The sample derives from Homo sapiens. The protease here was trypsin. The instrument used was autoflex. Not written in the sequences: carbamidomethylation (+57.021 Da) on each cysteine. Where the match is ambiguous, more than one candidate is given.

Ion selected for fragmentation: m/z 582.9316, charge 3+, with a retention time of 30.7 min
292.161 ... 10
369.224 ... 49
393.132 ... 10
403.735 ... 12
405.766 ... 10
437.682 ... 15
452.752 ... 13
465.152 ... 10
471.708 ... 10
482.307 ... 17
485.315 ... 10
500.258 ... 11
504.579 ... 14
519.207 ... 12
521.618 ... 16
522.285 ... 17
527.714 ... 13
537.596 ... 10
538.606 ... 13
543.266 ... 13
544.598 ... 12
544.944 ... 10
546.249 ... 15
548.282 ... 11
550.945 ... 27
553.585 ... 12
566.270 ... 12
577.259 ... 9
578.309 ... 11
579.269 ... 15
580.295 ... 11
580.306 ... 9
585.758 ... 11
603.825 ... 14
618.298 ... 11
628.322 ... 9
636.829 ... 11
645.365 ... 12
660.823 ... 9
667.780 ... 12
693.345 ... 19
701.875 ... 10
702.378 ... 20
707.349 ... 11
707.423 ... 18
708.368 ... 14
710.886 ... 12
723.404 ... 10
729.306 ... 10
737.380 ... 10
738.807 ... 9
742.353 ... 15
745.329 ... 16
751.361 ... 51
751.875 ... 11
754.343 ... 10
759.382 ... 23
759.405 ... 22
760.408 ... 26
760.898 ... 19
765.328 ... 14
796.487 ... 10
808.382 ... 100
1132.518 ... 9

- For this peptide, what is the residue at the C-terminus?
  Arginine, symbol R.

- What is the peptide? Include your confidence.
  MDDNLRQS[Phospho]PQLPPR, secure

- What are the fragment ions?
  808.38 -> y13++ | 369.22 -> y3 | 707.42 -> y6 | 482.31 -> y4 | 745.33 -> b6 | 742.35 -> y12-NH3++ | 452.75 -> y8-H3PO4++ | 471.71 -> b8-H3PO4++ | 701.88 -> y12-H3PO4++ | 577.26 -> parent-NH3+++

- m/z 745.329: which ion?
  Ion: b6. m/z: 745.329. Corresponds to the first 6 residues (MDDNLR), charge 1+.

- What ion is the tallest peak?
  Ion y13++ is the peak at m/z 808.382: the last 13 residues (DDNLRQSPQLPPR), charge 2+.

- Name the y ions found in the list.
  y3, y4, y6 and y13.